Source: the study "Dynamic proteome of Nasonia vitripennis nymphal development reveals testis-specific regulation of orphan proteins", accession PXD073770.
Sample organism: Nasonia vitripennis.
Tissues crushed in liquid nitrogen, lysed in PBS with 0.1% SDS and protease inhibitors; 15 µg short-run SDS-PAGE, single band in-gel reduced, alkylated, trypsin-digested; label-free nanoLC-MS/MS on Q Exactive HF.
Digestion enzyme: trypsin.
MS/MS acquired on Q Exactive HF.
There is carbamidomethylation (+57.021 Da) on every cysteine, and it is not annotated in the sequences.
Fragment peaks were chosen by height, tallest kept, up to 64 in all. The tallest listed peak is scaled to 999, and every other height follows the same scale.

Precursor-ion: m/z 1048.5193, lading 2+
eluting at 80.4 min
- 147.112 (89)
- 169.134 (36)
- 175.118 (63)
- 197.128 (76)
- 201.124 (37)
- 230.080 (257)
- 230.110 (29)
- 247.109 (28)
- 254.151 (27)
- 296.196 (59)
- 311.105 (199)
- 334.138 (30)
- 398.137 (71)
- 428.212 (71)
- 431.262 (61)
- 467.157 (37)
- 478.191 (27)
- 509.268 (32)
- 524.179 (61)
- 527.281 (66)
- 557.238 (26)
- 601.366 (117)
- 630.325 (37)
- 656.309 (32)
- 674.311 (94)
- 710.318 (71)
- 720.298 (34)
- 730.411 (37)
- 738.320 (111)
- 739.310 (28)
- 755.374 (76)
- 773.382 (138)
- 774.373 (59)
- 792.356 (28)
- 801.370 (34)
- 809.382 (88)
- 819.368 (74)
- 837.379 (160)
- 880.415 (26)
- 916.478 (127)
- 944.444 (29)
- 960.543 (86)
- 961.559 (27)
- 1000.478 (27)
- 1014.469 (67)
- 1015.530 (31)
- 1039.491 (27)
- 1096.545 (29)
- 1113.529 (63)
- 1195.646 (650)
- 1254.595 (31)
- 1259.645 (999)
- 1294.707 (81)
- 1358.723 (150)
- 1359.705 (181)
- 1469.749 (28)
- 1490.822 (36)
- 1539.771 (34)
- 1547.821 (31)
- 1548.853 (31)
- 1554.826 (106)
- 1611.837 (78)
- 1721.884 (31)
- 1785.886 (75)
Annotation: 147.112 = y1, 169.134 = int PV-28, 197.128 = int PV, 247.109 = b2-64, 254.151 = int GPV, 296.196 = int PVV, 311.105 = b2, 334.138 = b3-64, 398.137 = b3, 431.262 = y4, 467.157 = b4-18, 478.191 = b5-64, 524.179 = b5-18, 601.366 = y6, 630.325 = y11^2, 674.311 = b7-64, 710.318 = a7, 720.298 = b7-18, 730.411 = y7, 738.320 = b7, 773.382 = b8-64, 809.382 = a8, 819.368 = b8-18, 837.379 = b8, 916.478 = y8, 1039.491 = p-18^2, 1195.646 = y11-64, 1259.645 = y11, 1294.707 = y12-64, 1358.723 = y12, 1554.826 = y14, 1611.837 = y15, 1785.886 = y17
Candidates:
1. YM[Oxidation]SSGPVVPM[Oxidation]VWEGLNAVK: 0.90
Error: +5.8 ppm
Intensity explained: 71%
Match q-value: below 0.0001
Source protein: Nucleoside diphosphate kinase (A0A7M7GFR3)
Taxon: Nasonia vitripennis
Observed mass: 2095.024 Da
Stretches of unproven order: Y1-M2, P6-V7, P9-V11, G14-L15, N16-V18